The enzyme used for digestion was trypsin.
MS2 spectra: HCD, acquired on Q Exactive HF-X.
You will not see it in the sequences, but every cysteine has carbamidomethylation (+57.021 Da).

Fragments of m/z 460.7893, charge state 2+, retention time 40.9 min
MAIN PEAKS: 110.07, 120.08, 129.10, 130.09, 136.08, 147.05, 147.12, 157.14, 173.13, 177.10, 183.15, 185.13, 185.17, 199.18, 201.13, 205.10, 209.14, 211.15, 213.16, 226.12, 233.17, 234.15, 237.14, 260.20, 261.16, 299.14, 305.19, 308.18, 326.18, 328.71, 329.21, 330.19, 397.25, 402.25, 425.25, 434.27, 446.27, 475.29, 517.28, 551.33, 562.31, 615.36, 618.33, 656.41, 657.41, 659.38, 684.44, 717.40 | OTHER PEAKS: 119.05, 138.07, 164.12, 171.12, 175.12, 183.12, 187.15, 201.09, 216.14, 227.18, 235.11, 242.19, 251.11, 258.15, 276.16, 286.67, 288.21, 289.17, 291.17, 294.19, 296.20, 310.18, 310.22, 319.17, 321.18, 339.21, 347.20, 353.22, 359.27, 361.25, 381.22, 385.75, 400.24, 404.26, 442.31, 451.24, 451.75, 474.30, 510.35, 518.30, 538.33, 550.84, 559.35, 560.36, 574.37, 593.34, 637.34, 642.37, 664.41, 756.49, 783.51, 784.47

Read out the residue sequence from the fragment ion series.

Precursor neutral mass is 919.564 Da (m/z 460.7893, charge state 2+).

Take water plus a proton (19.018) as the start and read the y series from the C-terminus:
y1 147.12: +128.10 = K
y2 260.20: +113.08 = L/I
y3 359.27: +99.07 = V
y4 474.30: +115.03 = D
y6 684.44: +210.14 = a gap that fits L/I + P (order open)
y7 783.51: +99.07 = V
Delta mass, final y ion to intact peptide (MH+): 137.06 = H

Together the steps give HV[210.14 Da]DVLK, with each open stretch written as its mass. Read L as L or I.

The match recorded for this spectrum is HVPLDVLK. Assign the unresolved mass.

PL accounts for the 210.14 gap (calc. 210.137).
Calculated mass 919.549 Da; observed 919.564 Da.

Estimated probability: 0.99
Peak labels: 147.12 y1 | 260.20 y2 | 359.27 y3 | 474.30 y4 | 684.44 y6 | 783.51 y7 | 237.14 b2 | 129.10 y1-18 | 130.09 y1-17 | 242.19 y2-18 | 209.14 a2 | 310.22 int. VPL | 326.18 int. PLD | 425.25 int. VPLD | 538.33 int. PLDVL | 110.07 Imm-H
Probable co-eluting peptide: GFVTDIGGR/2 at m/z 461.25, with 175.12 y1 | 205.10 b2 | 289.17 y3 | 402.25 y4 | 517.28 y5 | 618.33 y6 | 717.40 y7